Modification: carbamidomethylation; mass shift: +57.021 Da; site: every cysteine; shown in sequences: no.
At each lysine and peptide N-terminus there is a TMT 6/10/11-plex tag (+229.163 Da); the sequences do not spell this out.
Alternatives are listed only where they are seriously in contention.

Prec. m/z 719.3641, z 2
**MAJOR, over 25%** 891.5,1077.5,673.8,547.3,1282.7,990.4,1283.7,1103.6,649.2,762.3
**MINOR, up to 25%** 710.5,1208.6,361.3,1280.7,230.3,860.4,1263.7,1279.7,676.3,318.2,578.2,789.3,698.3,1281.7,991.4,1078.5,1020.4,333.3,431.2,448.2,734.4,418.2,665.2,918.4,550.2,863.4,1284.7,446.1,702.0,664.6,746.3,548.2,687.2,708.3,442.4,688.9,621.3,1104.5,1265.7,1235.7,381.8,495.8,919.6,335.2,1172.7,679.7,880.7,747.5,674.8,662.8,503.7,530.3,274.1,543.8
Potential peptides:
- MGCAIEVLCR - very high, 99%
Chemical formula: C56[13C]4H105N16[15N]O17S3 | Monoisotopic mass: 1436.7141 Da | Error: -0.3 ppm | Share of listed intensity explained: 61% | Protein's organism: Paratrimastix pyriformis
Ion assignments: 318.2 is y2-NH3; 333.3 is a1; 335.2 is y2; 361.3 is b1; 418.2 is b2; 431.2 is y3-NH3 or y7^2+; 448.2 is y3; 547.3 is y4; 548.2 is y4 13C; 550.2 is a3; 578.2 is b3; 621.3 is a4; 649.2 is b4; 676.3 is y5; 710.5 is precursor-H2O^2+; 734.4 is a5; 762.3 is b5; 789.3 is y6; 860.4 is y7; 863.4 is a6; 891.5 is b6; 990.4 is b7; 991.4 is b7 13C; 1020.4 is y8; 1077.5 is y9; 1078.5 is y9 13C; 1103.6 is b8; 1104.5 is b8 13C; 1235.7 is a9

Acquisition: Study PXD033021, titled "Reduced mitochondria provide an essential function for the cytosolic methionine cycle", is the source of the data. Species: Paratrimastix pyriformis. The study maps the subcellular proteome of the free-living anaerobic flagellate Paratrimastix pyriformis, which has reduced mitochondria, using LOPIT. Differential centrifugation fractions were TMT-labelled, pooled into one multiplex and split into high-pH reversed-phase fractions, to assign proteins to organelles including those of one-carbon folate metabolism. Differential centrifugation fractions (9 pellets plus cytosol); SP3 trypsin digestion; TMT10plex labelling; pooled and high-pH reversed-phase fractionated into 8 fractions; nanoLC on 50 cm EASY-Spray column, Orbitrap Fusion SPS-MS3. The peptides result from digestion with trypsin. Spectra were recorded on Orbitrap Fusion using CID fragmentation. Fragment tolerance: 0.5 m/z.